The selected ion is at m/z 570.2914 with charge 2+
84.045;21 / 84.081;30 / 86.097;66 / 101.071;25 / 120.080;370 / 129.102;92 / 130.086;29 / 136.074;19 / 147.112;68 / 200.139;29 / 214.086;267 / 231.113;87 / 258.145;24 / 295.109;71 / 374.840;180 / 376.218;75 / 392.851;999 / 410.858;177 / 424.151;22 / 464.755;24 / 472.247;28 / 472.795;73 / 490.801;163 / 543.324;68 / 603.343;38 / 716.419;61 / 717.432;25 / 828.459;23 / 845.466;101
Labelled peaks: 147.112 -> y1, 376.218 -> y3, 603.343 -> y5, 716.419 -> y6, 845.466 -> y7, 295.109 -> b2, 424.151 -> b3, 129.102 -> y1-H2O, 130.086 -> y1-NH3, 258.145 -> y2-NH3, 231.113 -> b2-CH4SO, 84.045 -> Imm-E-H2O, 84.081 -> Imm-K-NH3, 86.097 -> Imm-L/I, 101.071 -> Imm-Q, 120.080 -> Imm-F
Candidate sequences: {"FM[Oxidation]ELNLTQK": "confident, 99%"}
Chemical formula: C50H82N12O16S | Calculated monoisotopic mass: 1138.5692 Da | Precursor mass error: -0.9 ppm | Share of listed intensity explained: 36%

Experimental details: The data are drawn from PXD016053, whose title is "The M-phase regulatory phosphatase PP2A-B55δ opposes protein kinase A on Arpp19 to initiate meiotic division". Sample species: Xenopus laevis. The protein sample was treated with trypsin for digestion. The mass spectrometer used for acquisition was Q Exactive Plus.